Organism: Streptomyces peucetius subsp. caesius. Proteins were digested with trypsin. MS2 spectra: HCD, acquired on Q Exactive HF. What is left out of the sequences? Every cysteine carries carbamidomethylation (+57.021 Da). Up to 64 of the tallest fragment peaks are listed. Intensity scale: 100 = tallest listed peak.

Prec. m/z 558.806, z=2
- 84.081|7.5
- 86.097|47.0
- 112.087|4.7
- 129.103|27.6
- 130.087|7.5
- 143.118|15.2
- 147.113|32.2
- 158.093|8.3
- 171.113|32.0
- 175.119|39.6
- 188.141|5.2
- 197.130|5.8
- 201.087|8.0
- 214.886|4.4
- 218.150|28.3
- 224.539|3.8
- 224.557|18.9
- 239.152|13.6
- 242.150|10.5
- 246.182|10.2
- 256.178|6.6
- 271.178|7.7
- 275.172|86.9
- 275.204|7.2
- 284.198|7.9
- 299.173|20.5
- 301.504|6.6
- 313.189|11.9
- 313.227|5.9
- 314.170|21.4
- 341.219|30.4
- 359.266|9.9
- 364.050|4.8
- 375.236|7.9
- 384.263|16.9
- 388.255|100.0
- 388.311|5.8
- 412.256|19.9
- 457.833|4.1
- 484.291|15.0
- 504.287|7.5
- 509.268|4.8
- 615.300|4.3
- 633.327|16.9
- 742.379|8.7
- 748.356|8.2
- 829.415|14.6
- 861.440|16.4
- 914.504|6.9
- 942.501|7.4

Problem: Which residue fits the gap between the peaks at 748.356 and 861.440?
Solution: Gap 113.084: leucine or isoleucine (L/I), residue mass 113.084.

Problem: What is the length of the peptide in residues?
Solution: The peptide is 9 residues long.

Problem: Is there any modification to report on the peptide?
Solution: No, none.

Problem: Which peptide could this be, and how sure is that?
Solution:
- VRLDEESLR 99%

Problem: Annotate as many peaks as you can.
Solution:
m/z 86.10: imm. L/I
m/z 112.09: imm. R-17
m/z 158.09: y1-17
m/z 175.12: y1
m/z 239.15: b2-17
m/z 256.18: b2
m/z 271.18: y2-17
m/z 375.24: y3
m/z 484.29: b4
m/z 504.29: y4
m/z 509.27: y8^2
m/z 633.33: y5
m/z 742.38: b6
m/z 748.36: y6
m/z 829.42: b7
m/z 861.44: y7
m/z 914.50: a8
m/z 942.50: b8

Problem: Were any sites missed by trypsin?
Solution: No cut occurred after R2, so the count is 1.